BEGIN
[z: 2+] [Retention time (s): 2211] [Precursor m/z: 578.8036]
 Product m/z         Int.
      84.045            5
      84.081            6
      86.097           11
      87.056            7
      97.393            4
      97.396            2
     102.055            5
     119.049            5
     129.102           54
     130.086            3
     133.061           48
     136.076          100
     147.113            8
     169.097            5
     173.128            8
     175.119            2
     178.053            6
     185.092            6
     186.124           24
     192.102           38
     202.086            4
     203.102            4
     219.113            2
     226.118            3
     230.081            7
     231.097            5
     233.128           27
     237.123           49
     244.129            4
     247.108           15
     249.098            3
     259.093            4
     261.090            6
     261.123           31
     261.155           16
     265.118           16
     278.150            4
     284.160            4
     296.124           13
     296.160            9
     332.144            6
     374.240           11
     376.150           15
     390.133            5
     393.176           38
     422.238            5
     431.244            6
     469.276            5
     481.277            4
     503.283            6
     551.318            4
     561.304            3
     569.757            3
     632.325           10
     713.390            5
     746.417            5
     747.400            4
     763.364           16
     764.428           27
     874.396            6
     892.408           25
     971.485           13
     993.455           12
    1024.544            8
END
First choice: GKPPTPSVPYN - 99%
PTMs: none
Chemical formula: C53H81N13O16
Calculated monoisotopic mass: 1155.5924 Da
Mass error: +0.2 ppm
Matched intensity: 43%
Bond coverage: 5 of 10
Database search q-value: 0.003
Protein: Uncharacterized protein (PLOB_00029709, A0ABN8RXD2)
Location: 40-50
Labelled peaks: 133.061: y1, 296.124: y2, 393.176: y3, 971.485: y9, 186.124: b2, 481.277: b5, 764.428: b8, 431.244: b9++, 1024.544: b10, 376.150: y3-NH3, 169.097: b2-NH3, 561.304: b6-NH3, 746.417: b8-H2O, 747.400: b8-NH3, 422.238: b9-H2O++, 278.150: internal-PPT-H2O, 284.160: internal-PSV, 296.160: internal-PPT, 84.081: Imm-K-NH3, 87.056: Imm-N, 136.076: Imm-Y

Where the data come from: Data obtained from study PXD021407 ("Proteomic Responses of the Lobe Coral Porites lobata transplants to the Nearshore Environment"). Source organism: Porites lobata. Experimental condition: material: coral fragment; extract: host S9 post-mitochondrial protein fraction, tryptic digest. The protease used was trypsin. The peptide ions were fragmented by HCD; the mass spectrometer was Q Exactive.